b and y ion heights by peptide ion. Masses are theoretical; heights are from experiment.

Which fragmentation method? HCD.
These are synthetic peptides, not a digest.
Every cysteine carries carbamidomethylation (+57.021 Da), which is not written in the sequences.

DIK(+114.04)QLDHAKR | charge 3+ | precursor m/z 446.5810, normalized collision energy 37
175.119=579 = y1
229.118=90 = b2
256.159=460 = y4++
303.214=240 = y2
313.672=110 = y5++
370.214=150 = y6++
374.251=599 = y3
434.243=160 = y7++
471.256=60 = b3
511.310=999 = y4
555.312=290 = y8++
599.315=40 = b4
611.854=20 = y9++
626.337=579 = y5
739.421=719 = y6
867.480=370 = y7

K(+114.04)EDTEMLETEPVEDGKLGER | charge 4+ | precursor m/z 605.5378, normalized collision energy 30
175.119=60 = y1
330.195=40 = y6++
361.183=60 = y3
367.196=70 = y10+++
372.188=30 = b2
452.230=40 = y8++
474.267=50 = y4
501.764=60 = y9++
550.291=999 = y10++
588.262=30 = b4
614.812=100 = y11++
659.383=110 = y6
665.336=290 = y12++
717.305=290 = b5
729.857=270 = y13++
786.399=70 = y14++
848.345=490 = b6
903.453=160 = y8
961.430=130 = b7
1002.521=50 = y9
1090.472=40 = b8
1099.574=140 = y10

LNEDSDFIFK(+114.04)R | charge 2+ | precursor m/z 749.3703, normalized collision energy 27
175.119=270 = y1
228.134=629 = b2
357.177=220 = b3
412.742=10 = y5++
417.257=300 = y2
472.204=160 = b4
513.772=20 = y7++
559.236=60 = b5
564.325=999 = y3
571.285=40 = y8++
635.807=230 = y9++
674.263=100 = b6
677.409=609 = y4
692.828=440 = y10++
821.331=120 = b7
824.478=639 = y5
934.415=70 = b8
939.505=430 = y6
1026.537=679 = y7
1081.484=10 = b9
1141.564=759 = y8
1270.606=709 = y9
1323.622=50 = b10
1384.649=100 = y10

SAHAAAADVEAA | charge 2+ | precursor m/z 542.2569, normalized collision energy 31
161.092=460 = y2
290.135=40 = y3
296.135=60 = b3
348.159=140 = b8++
367.172=100 = b4
397.693=220 = b9++
438.210=120 = b5
462.215=140 = b10++
497.733=10 = b11++
509.247=180 = b6
580.284=160 = b7
695.311=999 = b8
794.379=619 = b9
923.422=430 = b10

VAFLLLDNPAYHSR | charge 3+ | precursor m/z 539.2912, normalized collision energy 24
171.113=250 = b2
262.151=30 = y2
318.181=260 = b3
365.685=70 = y6++
399.210=70 = y3
422.707=150 = y7++
431.265=110 = b4
480.220=210 = y8++
536.762=559 = y9++
544.349=70 = b5
562.273=70 = y4
593.304=999 = y10++
633.310=30 = y5
649.846=460 = y11++
657.433=20 = b6
723.380=809 = y12++
730.363=150 = y6
758.899=280 = y13++
844.406=60 = y7
959.433=90 = y8
1072.517=40 = y9
1185.601=20 = y10

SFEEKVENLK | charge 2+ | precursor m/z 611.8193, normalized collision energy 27
147.113=529 = y1
235.108=999 = b2
260.197=190 = y2
364.150=420 = b3
365.727=40 = y6++
374.240=280 = y3
430.248=140 = y7++
482.225=40 = b8++
493.193=270 = b4
494.769=779 = y8++
503.282=420 = y4
538.767=30 = b9++
568.303=569 = y9++
602.351=779 = y5
621.288=100 = b5
720.356=220 = b6
730.446=569 = y6
849.399=180 = b7
859.488=739 = y7
963.442=220 = b8
988.531=899 = y8
1076.526=210 = b9

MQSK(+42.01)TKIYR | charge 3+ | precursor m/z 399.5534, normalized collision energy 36
175.119=460 = y1
260.106=40 = b2
290.184=10 = y4++
338.182=519 = y2
340.708=30 = y5++
425.761=170 = y6++
451.266=589 = y3
469.277=160 = y7++
579.361=529 = y4
680.409=999 = y5
850.515=170 = y6
937.547=120 = y7

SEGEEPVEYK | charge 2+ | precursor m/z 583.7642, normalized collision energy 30
147.113=180 = y1
217.082=519 = b2
274.103=120 = b3
310.176=200 = y2
318.174=30 = y5++
403.146=50 = b4
439.219=110 = y3
532.189=20 = b5
538.287=40 = y4
635.340=609 = y5
764.383=210 = y6
893.425=70 = y7
950.447=999 = y8